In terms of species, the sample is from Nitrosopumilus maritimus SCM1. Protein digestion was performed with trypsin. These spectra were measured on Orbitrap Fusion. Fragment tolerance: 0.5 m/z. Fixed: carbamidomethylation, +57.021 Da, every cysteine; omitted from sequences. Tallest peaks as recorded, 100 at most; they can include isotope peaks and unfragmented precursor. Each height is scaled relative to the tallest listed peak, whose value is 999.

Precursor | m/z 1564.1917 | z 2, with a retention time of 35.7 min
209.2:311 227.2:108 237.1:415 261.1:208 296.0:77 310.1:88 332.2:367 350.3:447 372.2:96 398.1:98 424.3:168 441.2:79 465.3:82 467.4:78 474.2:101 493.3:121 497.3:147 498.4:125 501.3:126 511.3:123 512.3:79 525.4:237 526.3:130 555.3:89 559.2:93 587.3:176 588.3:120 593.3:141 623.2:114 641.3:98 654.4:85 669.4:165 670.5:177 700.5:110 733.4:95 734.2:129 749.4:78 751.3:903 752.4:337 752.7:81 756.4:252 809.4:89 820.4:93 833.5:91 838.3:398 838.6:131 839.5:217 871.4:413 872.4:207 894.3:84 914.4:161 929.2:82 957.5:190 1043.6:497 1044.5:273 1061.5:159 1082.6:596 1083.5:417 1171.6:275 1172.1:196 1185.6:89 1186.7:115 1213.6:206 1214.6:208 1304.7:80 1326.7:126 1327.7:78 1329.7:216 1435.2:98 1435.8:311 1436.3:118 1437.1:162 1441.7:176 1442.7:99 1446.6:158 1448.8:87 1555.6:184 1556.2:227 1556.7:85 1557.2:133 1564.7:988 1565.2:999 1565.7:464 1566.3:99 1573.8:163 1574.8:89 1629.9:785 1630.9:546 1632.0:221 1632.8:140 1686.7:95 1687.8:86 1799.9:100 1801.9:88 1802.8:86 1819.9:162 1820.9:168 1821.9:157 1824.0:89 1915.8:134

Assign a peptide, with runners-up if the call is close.
HVIFGDSDGDGILDQNDSCPFSPETYNK, 0.99

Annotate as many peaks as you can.
mz,ion
261.1,y2
424.3,y3
525.4,y4
654.4,y5
751.3,y6
838.3,y7
1082.6,y9
1329.7,y11
1686.7,y14
1801.9,y15
1186.7,y21^2+
237.1,b2
350.3,b3
497.3,b4
669.4,b6
756.4,b7
871.4,b8
1043.6,b10
1213.6,b12
1326.7,b13
1441.7,b14
733.4,y6-H2O
820.4,y7-H2O
332.2,b3-H2O
209.2,a2
641.3,a6
1185.6,a12
752.4,y6 iso1
872.4,b8 iso1
1044.5,b10 iso1
1083.5,y9 iso1
1327.7,b13 iso1
1442.7,b14 iso1
1687.8,y14 iso1
1802.8,y15 iso1

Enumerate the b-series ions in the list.
b2, b3, b4, b6, b7, b8, b10, b12, b13 and b14.

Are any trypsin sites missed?
None present.